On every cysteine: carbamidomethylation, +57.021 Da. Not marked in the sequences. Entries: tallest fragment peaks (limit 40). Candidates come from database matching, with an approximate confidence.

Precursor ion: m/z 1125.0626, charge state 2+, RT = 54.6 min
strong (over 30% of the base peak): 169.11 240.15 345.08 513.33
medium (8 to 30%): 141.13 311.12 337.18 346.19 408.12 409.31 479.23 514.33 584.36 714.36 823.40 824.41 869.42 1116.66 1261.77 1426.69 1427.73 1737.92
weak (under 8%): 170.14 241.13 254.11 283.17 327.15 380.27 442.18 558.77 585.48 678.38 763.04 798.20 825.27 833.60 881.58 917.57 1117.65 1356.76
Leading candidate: RPGMPSFSQQPAAAPAAAPAPAAS
Certainty: confident
Error: +2.1 ppm | Matched intensity: 56% | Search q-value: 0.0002 | From protein: Small ribosomal subunit protein bS21 (rpsU, A0A2N9ALY4)
Assigned peaks:
  254.11 b2
  283.17 a3
  311.12 b3
  327.15 y4-H2O
  345.08 y4
  442.18 b4
  513.33 y6
  514.33 y6 isotope
  584.36 y7
  585.48 y7 isotope
  678.38 b13^2
  798.20 b16^2
  823.40 y10
  824.41 y10 isotope
  833.60 b17^2
  869.42 b18^2
  917.57 b19^2
  1261.77 y15
  1426.69 b14

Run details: Material from Methylorubrum extorquens PA1 was analysed. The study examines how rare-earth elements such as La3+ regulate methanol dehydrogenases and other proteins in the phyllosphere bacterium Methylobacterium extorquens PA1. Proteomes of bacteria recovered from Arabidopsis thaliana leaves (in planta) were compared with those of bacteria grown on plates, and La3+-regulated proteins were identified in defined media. Sample conditions: strain: PA1; material: bacterial cells. Proteins were digested with trypsin. The fragmentation method was HCD, and the measurements were made on Orbitrap Fusion. The fragment scans are low resolution (about ±0.5 m/z).